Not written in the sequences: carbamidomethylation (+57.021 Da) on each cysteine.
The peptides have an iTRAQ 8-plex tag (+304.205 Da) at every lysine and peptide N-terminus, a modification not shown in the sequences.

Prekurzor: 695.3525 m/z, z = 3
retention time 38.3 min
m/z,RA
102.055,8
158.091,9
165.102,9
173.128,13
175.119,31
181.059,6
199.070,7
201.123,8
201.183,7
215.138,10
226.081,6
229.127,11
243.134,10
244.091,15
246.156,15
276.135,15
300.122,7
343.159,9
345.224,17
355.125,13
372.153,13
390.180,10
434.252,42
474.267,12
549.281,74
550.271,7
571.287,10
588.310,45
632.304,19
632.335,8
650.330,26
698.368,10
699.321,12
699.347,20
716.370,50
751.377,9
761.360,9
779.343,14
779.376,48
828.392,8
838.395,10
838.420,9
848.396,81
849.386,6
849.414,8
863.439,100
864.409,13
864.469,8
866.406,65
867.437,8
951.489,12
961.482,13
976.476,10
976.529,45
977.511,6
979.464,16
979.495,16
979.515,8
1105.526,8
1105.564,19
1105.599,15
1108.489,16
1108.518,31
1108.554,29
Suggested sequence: EDTESLEIFQNEVAR
Confidence: very high
Mods: only the fixed ones | Explained intensity: 76% | Bonds covered: 14 of 14 | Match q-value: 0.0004 | Protein match: Endoplasmic reticulum protein 44 (ERP44, A0ABI7X669) | Location: 350-364 | Species: Felis catus | Order not fixed by the main ion series: none
Peak identities:
m/z 102.06: imm E
m/z 158.09: y1-NH3
m/z 173.13: SL-CO internal
m/z 175.12: y1
m/z 201.12: SL internal
m/z 215.14: LE-CO internal
m/z 226.08: NE-H2O internal
m/z 229.13: y2-NH3
m/z 243.13: LE internal
m/z 244.09: NE internal
m/z 246.16: y2
m/z 276.14: FQ internal
m/z 343.16: NEV internal
m/z 345.22: y3
m/z 372.15: QNE internal
m/z 390.18: FQN internal
m/z 434.25: b1
m/z 474.27: y4
m/z 549.28: b2
m/z 571.29: y5-NH3
m/z 588.31: y5
m/z 650.33: b3
m/z 698.37: y6-H2O
m/z 699.35: y6-NH3
m/z 716.37: y6
m/z 751.38: a4
m/z 761.36: b4-H2O
m/z 779.38: b4
m/z 848.40: b5-H2O
m/z 863.44: y7
m/z 866.41: b5
m/z 951.49: a6
m/z 961.48: b6-H2O
m/z 976.53: y8
m/z 979.50: b6
m/z 1105.56: y9
m/z 1108.52: b7

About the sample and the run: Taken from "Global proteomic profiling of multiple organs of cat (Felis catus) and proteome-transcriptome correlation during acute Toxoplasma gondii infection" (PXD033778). The sample material stems from Felis catus. Enzyme: trypsin. Data were collected on TripleTOF 5600.